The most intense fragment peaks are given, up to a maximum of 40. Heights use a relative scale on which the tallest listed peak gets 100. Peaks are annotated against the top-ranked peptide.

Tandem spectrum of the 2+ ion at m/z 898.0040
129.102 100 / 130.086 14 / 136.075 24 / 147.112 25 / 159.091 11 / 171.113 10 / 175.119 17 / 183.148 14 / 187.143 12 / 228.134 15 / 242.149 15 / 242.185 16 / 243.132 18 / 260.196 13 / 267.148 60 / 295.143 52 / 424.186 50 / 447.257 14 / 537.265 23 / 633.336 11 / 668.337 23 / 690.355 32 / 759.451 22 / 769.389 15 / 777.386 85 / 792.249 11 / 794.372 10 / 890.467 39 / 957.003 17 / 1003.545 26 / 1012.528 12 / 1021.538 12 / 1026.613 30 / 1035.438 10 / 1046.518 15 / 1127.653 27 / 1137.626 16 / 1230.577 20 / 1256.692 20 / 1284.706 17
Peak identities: 147.112 y1 +K; 260.196 y2 +L; 1026.613 y9; 1127.653 y10 +T; 1256.692 y11 +E; 668.337 b5; 769.389 b6 +T; 129.102 y1-H2O; 130.086 y1-NH3; 242.185 y2-H2O; 159.091 immonium W
Sequences that fit:
* (pyro)-QWLKETPDTLLNILK	0.90
Chemical formula: C84H135N19O24
Calculated mass: 1793.9927 Da
Mass error: +0.4 ppm

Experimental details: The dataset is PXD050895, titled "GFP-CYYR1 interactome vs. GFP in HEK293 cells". Biological source: Homo sapiens. Proteolysis was carried out with trypsin. These are HCD spectra acquired on Q Exactive HF-X.